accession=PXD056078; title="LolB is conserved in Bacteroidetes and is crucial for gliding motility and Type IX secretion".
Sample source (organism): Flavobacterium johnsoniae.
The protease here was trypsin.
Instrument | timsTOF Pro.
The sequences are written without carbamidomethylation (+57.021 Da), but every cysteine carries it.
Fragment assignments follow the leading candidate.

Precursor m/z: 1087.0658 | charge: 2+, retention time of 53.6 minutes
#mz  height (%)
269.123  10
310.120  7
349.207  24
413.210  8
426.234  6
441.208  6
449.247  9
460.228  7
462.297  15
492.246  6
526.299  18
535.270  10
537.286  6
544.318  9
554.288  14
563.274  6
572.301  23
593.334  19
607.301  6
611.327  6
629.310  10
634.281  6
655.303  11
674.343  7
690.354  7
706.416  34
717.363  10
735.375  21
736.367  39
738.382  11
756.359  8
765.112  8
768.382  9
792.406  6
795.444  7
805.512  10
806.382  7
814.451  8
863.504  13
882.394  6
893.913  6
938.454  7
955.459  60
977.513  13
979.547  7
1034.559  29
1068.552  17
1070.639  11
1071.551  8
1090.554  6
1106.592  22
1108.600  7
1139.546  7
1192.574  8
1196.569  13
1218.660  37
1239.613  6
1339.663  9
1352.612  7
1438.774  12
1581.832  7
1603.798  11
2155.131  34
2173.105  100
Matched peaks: {"349.207": "y3", "441.208": "b6-18", "462.297": "y4", "554.288": "b7-18", "572.301": "b7", "593.334": "y5", "706.416": "y6", "717.363": "b8-18", "735.375": "b8", "792.406": "y15-18(2+)", "955.459": "b10", "1034.559": "y10", "1068.552": "b11", "1218.660": "y12", "1438.774": "y14"}
Peptide call: GATASALYGYLAGN(+0.98)GVLMITTK
Posterior probability: 0.50
Other candidates: nothing close
Measured neutral mass: 2172.117 Da